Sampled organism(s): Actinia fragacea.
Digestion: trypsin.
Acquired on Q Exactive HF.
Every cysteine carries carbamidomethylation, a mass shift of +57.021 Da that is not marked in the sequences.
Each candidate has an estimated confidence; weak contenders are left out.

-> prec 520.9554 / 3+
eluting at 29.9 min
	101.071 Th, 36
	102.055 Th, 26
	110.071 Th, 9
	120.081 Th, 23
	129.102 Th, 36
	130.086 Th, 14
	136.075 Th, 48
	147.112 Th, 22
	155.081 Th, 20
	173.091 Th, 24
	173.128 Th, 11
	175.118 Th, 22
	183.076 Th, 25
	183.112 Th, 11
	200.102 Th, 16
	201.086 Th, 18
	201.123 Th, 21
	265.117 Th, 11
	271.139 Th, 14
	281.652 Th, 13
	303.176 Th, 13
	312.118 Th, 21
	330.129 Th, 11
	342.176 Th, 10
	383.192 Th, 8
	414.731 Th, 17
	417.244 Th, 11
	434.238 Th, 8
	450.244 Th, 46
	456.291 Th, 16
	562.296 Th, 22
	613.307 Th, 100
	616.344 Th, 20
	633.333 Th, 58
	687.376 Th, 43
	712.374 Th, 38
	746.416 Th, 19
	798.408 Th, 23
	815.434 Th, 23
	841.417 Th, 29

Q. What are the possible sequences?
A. KYAAQALQAAQQAAK (prob. 99%)

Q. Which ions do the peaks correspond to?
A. b6 (633.333) | Imm-Y (136.075) | y7 (687.376) | Imm-Q (101.071) | y1-18 (129.102) | y8 (815.434) | y8-17 (798.408) | y1 (147.112) | b5 (562.296) | y2-17 (201.123) | y6 (616.344) | b7 (746.416) | y1-17 (130.086) | internal-AAQ (271.139) | b5^2 (281.652) | y4 (417.244) | internal-AAQA (342.176) | b4 (434.238)
Probably co-isolated: EAEVYFQR (2+, m/z 521.25): y1 (175.118) | b2 (201.086) | y2 (303.176) | b3 (330.129) | y3 (450.244) | y4 (613.307) | y5 (712.374) | y6 (841.417)